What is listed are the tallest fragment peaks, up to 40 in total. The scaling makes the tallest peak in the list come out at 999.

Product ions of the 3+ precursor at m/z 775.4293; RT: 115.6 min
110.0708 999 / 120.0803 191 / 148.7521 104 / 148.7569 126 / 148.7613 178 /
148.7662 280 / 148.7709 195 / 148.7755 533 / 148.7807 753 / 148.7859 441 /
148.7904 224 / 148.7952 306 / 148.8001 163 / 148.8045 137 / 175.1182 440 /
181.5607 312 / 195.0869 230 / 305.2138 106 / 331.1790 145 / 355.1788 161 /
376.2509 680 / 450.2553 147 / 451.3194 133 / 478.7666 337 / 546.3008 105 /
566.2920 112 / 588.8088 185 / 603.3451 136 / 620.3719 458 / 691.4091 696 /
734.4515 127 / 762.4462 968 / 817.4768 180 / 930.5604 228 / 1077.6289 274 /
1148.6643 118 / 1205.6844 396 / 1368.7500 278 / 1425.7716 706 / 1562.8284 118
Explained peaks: Imm-H = 110.0708, Imm-F = 120.0803, y1 = 175.1182, internal HG = 195.0869, intact tag = 305.2138, b1 = 376.2509, b6++ = 450.2553, b7++ = 478.7666, b9++ = 588.8088, y5 = 603.3451, b3 = 620.3719, b4 = 691.4091, a5 = 734.4515, b5 = 762.4462, y7 = 817.4768, y8 = 930.5604, y9 = 1077.6289, y10 = 1148.6643, y11 = 1205.6844, y12 = 1368.7500, y13 = 1425.7716, y14 = 1562.8284
Possible peptides:
* (tmtpro)-APFAAHGYGAFLTLSILDR, 0.99
Elemental formula: C103[13C]7H167N25[15N]2O28; Precursor error: +0.5 ppm; Bond coverage: 13 of 18; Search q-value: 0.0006; Source protein: Proteasome subunit beta type-2 (PSMB2, P49721); Protein positions: 127-145; Precursor neutral mass: 2323.266 Da; Order not fixed by the main ion series: P2-F3, T13-L14, S15-D18

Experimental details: Taxon: Homo sapiens. Sample conditions: strain: HEK293T; material: cell lysate; extract: DBIA-labelled cysteine peptides, streptavidin enrichment. Enzymatic digestion was performed using trypsin. Data were collected with HCD fragmentation on Orbitrap Eclipse.